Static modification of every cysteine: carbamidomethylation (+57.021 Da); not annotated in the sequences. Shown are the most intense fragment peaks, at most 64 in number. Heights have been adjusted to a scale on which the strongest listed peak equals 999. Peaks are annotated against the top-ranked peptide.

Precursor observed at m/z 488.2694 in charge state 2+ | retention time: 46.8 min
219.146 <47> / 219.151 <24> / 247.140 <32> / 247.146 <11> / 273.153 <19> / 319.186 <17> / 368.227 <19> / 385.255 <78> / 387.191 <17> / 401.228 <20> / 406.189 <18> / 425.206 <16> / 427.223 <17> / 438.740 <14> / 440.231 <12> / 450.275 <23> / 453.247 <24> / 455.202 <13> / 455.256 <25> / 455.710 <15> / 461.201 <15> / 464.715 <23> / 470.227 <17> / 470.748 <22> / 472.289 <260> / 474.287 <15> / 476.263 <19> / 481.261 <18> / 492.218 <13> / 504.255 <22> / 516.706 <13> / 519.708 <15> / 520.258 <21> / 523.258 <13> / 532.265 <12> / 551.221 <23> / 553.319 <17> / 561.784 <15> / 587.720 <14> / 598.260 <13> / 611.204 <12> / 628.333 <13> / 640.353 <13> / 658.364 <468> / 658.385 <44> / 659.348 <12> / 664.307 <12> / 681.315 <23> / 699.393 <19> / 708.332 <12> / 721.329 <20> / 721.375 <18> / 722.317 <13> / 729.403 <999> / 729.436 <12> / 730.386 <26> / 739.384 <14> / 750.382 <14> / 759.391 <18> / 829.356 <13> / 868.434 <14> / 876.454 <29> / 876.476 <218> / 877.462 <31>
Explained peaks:
- a2, 219.151
- b2, 247.146
- y3-NH3, 368.227
- y3, 385.255
- y7++, 438.740
- y4-NH3, 455.256
- y4, 472.289
- a4, 476.263
- b4, 504.255
- y5-H2O, 640.353
- y5, 658.364
- y6, 729.403
- y7, 876.476
Hits:
1. VFAWSPIR	99%
Modifications: none; Precursor mass error: -9.8 ppm; Share of listed intensity explained: 70%; Bonds covered: 5 of 7; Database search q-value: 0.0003; Observed mass: 974.524 Da

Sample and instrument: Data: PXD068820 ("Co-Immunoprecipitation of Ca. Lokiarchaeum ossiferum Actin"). Taxonomy: Candidatus Lokiarchaeum ossiferum. The enzyme used for digestion was trypsin. MS instrument: timsTOF HT.